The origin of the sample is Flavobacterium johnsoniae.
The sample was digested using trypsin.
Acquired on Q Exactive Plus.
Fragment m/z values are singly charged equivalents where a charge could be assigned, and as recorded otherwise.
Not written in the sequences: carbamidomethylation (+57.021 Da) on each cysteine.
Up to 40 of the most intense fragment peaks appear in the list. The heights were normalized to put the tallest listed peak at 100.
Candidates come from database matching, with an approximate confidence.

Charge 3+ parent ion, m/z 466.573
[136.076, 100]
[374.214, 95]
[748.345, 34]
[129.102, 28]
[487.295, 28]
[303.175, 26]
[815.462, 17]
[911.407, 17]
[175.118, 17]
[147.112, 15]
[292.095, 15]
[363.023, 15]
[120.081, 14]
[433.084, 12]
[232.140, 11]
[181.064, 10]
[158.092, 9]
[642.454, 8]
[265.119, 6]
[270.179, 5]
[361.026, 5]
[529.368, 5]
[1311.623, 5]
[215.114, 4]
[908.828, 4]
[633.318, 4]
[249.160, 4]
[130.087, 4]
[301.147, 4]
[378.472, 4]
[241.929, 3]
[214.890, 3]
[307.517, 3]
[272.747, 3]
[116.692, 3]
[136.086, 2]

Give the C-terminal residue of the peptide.
Arginine (R)

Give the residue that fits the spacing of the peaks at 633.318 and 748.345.
A difference of 115.027 is observed; it matches aspartate (D), residue mass 115.027.

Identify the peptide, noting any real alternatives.
KFIEDDYLAAGR
Assignment confidence: 99%

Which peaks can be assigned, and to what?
[(175.118, "y1"), (232.140, "y2"), (303.175, "y3"), (374.214, "y4"), (487.295, "y5"), (633.318, "b5"), (748.345, "b6"), (911.407, "b7"), (158.092, "y1-NH3"), (215.114, "y2-NH3"), (120.081, "imm(F)"), (136.076, "imm(Y)")]

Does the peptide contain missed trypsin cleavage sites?
Missed after K1; count 1.

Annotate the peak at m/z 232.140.
m/z 232.140 is labelled y2, which refers to the last 2 residues (GR), charge 1+.

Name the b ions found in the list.
b5, b6 and b7.

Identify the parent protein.
Uncharacterized protein (SAMN05444388_10328, A0A1M5KDT6), residues 363 to 374.